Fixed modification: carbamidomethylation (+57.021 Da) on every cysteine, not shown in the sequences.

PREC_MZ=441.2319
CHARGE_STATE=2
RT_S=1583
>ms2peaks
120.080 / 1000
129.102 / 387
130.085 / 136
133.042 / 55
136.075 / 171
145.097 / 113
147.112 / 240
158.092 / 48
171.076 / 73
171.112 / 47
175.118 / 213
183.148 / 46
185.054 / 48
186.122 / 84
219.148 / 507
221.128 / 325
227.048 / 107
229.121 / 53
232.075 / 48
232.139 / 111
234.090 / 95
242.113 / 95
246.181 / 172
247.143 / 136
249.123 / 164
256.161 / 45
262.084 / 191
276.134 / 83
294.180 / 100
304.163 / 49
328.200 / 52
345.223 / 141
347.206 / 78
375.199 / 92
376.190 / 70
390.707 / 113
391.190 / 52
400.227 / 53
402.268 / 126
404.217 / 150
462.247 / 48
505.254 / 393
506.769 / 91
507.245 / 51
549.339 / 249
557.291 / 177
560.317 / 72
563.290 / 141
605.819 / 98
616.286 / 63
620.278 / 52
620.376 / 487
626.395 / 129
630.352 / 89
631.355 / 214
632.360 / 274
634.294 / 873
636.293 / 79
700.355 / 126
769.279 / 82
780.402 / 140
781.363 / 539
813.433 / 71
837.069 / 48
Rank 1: TCAFGVVK, 99%
Formula: C39H64N10O11S
Monoisotopic mass: 880.4477 Da
Mass error: +1.8 ppm
Share of listed intensity explained: 35%
Backbone bonds with an ion: 6 of 7
Protein: TPR_REGION domain-containing protein (tftc-3, Q95PV7)
Protein's organism: Caenorhabditis elegans
Measured neutral mass: 880.449 Da
Peak identities: immonium F 120.08 | y1-H2O 129.10 | y1-NH3 130.09 | immonium C(cam) 133.04 | y1 147.11 | a2 234.09 | y2 246.18 | b2 262.08 | int(AFG) 276.13 | int(FGV) 304.16 | int(AFGV) 375.20 | y7++ 390.71 | y4 402.27 | y5 549.34 | y6 620.38 | y7 780.40

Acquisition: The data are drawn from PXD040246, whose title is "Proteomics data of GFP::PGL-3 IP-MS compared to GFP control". Origin (species): Caenorhabditis elegans. Conditions of this sample: material: embryos; treatment: heat stress (26 °C); extract: GFP-Trap immunoprecipitation. The peptides result from digestion with trypsin. Peptides were fragmented with HCD and the spectra were recorded on Orbitrap Exploris 480.